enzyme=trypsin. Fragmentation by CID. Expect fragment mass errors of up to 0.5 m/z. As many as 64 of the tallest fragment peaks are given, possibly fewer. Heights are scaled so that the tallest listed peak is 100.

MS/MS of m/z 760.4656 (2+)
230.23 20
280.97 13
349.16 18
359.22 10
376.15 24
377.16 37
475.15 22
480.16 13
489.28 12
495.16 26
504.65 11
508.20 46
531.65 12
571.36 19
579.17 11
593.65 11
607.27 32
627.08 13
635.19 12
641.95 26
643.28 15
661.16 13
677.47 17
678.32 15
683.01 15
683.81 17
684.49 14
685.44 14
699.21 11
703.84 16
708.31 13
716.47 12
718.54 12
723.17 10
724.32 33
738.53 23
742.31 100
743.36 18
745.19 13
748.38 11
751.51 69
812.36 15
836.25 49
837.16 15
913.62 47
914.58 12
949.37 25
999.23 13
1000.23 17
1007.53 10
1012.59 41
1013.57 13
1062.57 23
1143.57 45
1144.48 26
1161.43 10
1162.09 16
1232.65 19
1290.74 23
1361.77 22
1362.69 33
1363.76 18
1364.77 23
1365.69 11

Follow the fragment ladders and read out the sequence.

Charge 2+ and m/z 760.4656 put the neutral mass of the precursor at 1518.917 Da.

In the y series, reading runs from the C-terminus and begins at water plus a proton (19.018):
y? 359.22: +340.20 = an open gap
y? 571.36: +212.14 = tentatively D + P, or L/I + V, order unknown
y? 684.49: +113.13 = L/I
y? 812.36: +127.87 = Q
y? 913.62: +101.26 = T
y? 1012.59: +98.97 = V
y? 1143.57: +130.98 = M
Last y ion to MH+: 376.35 = F with the terminal +229.16

b series, read from the N-terminus, beginning at a proton (1.007):
b1 377.16: +376.15 = F with the terminal +229.16
b2 508.20: +131.04 = M
b3 607.27: +99.07 = V
b4 708.31: +101.04 = T
b5 836.25: +127.94 = Q
b6 949.37: +113.12 = L/I
b7 1062.57: +113.20 = L/I
b9 1232.65: +170.08 = tentatively A + V, or G + L/I, order unknown
How far from the last b ion to MH+ minus water? 269.26 = tentatively L/I + R, order unknown

Joining the ladders at b 1062.57 and y 359.22: 99.14 = V
Joining the ladders at b 1232.65 and y 359.22: 70.94 = A

Together the steps give [TMT6plex]-FMVTQLLVA<269.26>, with each open stretch written as its mass. I and L are not distinguished.

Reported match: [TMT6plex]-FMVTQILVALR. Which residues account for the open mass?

LR accounts for the 269.26 gap (calc. 269.185).
The whole peptide comes to 1518.916 Da, against 1518.917 measured.

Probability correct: 0.99
Labelled peaks: [(349.16, "a1"), (359.22, "y3"), (377.16, "b1"), (480.16, "a2"), (508.20, "b2"), (571.36, "y5"), (607.27, "b3"), (684.49, "y6"), (708.31, "b4"), (751.51, "prec-H2O(2+)"), (812.36, "y7"), (836.25, "b5"), (837.16, "b5 M+1"), (913.62, "y8"), (914.58, "y8 M+1"), (949.37, "b6"), (1012.59, "y9"), (1013.57, "y9 M+1"), (1062.57, "b7"), (1143.57, "y10"), (1144.48, "y10 M+1"), (1232.65, "b9")]